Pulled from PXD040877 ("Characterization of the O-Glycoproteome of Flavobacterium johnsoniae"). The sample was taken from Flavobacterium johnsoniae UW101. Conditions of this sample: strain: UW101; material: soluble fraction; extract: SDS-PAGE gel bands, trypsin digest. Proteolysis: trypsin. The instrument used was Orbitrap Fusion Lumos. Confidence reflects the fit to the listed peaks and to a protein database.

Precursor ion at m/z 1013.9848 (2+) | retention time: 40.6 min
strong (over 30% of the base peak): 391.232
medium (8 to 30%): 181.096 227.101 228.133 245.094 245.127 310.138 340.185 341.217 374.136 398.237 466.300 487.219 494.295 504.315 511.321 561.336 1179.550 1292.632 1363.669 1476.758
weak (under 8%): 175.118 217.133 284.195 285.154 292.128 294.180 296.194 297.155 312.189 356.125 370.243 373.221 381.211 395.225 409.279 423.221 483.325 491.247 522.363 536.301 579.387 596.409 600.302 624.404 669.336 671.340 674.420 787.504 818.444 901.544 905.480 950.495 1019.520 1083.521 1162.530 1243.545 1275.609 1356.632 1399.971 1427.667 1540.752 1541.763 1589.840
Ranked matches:
1. M[Oxidation]PELLALC[Carbamidomethyl]NSGGVSIM[Oxidation]FR, almost certain
Mods: oxidation on M1, carbamidomethylation on C8 and oxidation on M16
Chemical formula: C86H143N23O27S3
Theoretical neutral mass: 2025.9686 Da
Matched intensity: 37%
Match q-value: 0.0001
Source protein: histidine kinase (Fjoh_3820, A5FD80)
Labelled peaks: y1 (175.118), b2-CH4SO (181.096), b2 (245.094), b3-CH4SO (310.138), b3-H2O (356.125), b3 (374.136), b4-CH4SO (423.221), b4 (487.219), b5-CH4SO (536.301), b5 (600.302), y5 (669.336), b6 (671.340), y8-CH4SO (818.444), y9-CH4SO (905.480), y10-CH4SO (1019.520), y10 (1083.521), y11-CH4SO (1179.550), y11 (1243.545), y12-CH4SO (1292.632), y12 (1356.632), y13-CH4SO (1363.669), y13 (1427.667), y14-CH4SO (1476.758), y14 (1540.752), y14 M+1 (1541.763), y15-CH4SO (1589.840)